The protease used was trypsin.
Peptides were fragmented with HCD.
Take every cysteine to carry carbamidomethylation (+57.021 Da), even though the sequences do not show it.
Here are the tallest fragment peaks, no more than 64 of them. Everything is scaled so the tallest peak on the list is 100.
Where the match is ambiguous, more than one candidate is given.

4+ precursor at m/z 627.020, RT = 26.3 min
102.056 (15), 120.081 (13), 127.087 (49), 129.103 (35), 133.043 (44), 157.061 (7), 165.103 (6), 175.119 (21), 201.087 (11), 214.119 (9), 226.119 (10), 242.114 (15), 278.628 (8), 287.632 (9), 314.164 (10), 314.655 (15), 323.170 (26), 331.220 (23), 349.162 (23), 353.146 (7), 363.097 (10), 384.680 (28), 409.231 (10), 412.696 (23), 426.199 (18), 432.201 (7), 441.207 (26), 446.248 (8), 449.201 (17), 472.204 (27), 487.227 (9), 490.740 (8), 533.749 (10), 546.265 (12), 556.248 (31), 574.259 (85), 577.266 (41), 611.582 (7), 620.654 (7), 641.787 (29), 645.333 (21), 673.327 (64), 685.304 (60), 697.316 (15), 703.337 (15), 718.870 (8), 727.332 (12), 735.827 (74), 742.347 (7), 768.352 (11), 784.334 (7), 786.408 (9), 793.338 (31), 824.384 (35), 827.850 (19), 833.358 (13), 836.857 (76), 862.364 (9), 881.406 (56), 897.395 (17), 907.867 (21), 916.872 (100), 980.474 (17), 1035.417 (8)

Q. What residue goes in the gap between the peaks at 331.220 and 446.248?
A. Subtraction gives 115.028, which matches the residue mass of aspartate (D) (115.027).

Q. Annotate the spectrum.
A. 175.119 [y1] | 331.220 [y2] | 446.248 [y3] | 533.749 [y9++] | 577.266 [y10++] | 641.787 [y11++] | 685.304 [y12++] | 735.827 [y13++] | 793.338 [y14++] | 836.857 [y15++] | 916.872 [y16++] | 611.582 [y16+++] | 487.227 [b4] | 574.259 [b5] | 287.632 [b5++] | 673.327 [b6] | 833.358 [b7] | 1035.417 [b9] | 784.334 [y14-H2O++] | 827.850 [y15-H2O++] | 907.867 [y16-H2O++] | 556.248 [b5-H2O] | 278.628 [b5-H2O++] | 546.265 [a5] | 645.333 [a6] | 201.087 [internal AE] | 363.097 [internal CSD] | 102.056 [imm. E] | 120.081 [imm. F] | 133.043 [imm. C(cam)]

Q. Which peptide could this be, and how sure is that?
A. SRENSVCSDTSESSAAEFDDRR [99%]

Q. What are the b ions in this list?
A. b4, b5, b6, b7 and b9.

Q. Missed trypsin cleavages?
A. Missed sites: 2, after R2 and R21.

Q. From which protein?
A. Unconventional prefoldin RPB5 interactor 1 (URI1, O94763), residues 414 to 435.

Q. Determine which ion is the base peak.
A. The annotation at m/z 916.872 is y16++, which stands for the last 16 residues (CSDTSESSAAEFDDRR), charge 2+.